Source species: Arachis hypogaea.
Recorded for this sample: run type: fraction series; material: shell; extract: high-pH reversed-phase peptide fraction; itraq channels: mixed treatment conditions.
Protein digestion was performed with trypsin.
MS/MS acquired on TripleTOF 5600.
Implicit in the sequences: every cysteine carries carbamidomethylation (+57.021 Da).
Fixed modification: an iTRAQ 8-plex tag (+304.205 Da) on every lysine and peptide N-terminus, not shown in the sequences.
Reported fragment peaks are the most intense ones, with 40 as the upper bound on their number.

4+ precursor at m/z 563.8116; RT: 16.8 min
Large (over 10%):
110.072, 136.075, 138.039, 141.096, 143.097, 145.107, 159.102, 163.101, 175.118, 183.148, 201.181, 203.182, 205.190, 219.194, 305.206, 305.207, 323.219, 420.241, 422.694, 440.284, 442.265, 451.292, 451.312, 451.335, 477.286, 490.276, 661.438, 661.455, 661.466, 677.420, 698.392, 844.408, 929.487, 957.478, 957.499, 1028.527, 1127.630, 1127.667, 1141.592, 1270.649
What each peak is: 110.072 immonium H; 136.075 immonium Y; 442.265 b1; 451.312 y1; 661.455 y3; 844.408 b5; 929.487 a6; 957.478 b6; 1028.527 b7; 1141.592 b8; 1270.649 b9
Candidate: HGQCGIAIEASYPIK
Match confidence: 99%
Formula: C86[13C]14H162N26[15N]2O28S; Theoretical neutral mass: 2251.2244 Da; Precursor error: -3.2 ppm; Backbone bonds with an ion: 8 of 14; Observed mass: 2251.217 Da; Order not fixed by the main ion series: G2-G5, A10-Y12, P13-I14